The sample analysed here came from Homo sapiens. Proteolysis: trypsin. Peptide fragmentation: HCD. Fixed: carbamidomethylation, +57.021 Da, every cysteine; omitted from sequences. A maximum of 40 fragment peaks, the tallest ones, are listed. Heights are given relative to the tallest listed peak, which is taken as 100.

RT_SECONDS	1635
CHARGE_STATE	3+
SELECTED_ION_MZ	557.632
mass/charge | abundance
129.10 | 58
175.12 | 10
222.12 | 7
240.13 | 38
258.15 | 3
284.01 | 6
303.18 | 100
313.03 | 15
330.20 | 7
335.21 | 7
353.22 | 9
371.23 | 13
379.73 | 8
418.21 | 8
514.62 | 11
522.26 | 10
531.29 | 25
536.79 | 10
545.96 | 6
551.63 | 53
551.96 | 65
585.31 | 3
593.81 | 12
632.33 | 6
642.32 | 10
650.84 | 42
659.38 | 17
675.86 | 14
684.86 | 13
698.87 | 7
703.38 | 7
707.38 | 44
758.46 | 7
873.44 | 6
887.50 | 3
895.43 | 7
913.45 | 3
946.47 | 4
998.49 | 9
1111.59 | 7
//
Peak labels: [(175.12, "y1 +R"), (303.18, "y2 +Q"), (418.21, "y3 +D"), (531.29, "y4 +I"), (659.38, "y5 +K"), (330.20, "y5 2+"), (758.46, "y6 +V"), (379.73, "y6 2+"), (887.50, "y7 +E"), (536.79, "y9 2+ +GQ"), (593.81, "y10 2+ +N"), (650.84, "y11 2+ +N"), (707.38, "y12 2+ +I"), (514.62, "y13 3+ +K"), (258.15, "b2 +EK"), (371.23, "b3 +I"), (913.45, "b8"), (684.86, "b12 2+"), (642.32, "y11-NH3 2+"), (698.87, "y12-NH3 2+"), (240.13, "b2-H2O"), (353.22, "b3-H2O"), (895.43, "b8-H2O"), (675.86, "b12-H2O 2+"), (551.63, "parent-H2O 3+"), (551.96, "parent-NH3 3+")]
Peptide: EKINNGQEVKIDQR, 99%
Modifications: none | Theoretical neutral mass: 1669.8747 Da | Intensity explained: 78% | Bonds covered: 12 of 13 | From protein: tRNA (guanine(6)-N(2))-methyltransferase THUMP3 (THUMPD3, Q9BV44) | Measured neutral mass: 1669.874 Da | Residues the ladder does not order: G6-Q7